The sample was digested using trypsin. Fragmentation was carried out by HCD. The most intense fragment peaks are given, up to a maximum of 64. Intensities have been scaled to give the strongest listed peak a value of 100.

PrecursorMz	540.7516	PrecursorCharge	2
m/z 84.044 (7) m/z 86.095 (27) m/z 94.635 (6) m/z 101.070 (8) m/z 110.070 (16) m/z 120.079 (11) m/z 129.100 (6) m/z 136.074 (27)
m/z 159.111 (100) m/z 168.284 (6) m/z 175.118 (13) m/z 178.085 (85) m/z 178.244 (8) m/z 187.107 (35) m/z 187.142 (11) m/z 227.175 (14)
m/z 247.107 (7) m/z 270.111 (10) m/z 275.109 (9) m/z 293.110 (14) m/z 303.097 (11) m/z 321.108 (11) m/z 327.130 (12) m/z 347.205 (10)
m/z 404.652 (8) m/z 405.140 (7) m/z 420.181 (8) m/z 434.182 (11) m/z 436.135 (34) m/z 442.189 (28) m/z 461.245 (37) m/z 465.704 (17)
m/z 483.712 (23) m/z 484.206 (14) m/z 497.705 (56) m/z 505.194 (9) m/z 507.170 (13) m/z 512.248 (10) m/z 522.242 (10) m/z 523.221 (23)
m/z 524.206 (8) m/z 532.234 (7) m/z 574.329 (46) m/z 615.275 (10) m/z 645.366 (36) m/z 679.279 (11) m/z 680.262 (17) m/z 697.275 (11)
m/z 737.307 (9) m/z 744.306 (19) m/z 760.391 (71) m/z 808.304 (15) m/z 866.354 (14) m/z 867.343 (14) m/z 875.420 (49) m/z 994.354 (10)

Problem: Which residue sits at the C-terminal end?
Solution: R, arginine.

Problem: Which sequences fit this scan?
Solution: (ac)-YDDALNATR
Conf.: 90%

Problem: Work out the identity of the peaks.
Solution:
178.09,a1
760.39,y7
875.42,y8
574.33,y5
461.25,y4
645.37,y6
436.14,b3
86.10,imm. L/I
136.07,imm. Y
293.11,a2
507.17,b4
175.12,y1
321.11,b2
303.10,b2-18
347.21,y3
532.23,p-17^2

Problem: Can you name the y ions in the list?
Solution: y1, y3, y4, y5, y6, y7 and y8.

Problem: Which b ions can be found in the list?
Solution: b2, b3 and b4.

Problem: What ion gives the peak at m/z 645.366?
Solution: m/z 645.366 represents y6, namely the last 6 residues (ALNATR), charge 1+.

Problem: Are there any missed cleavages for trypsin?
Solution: There are none.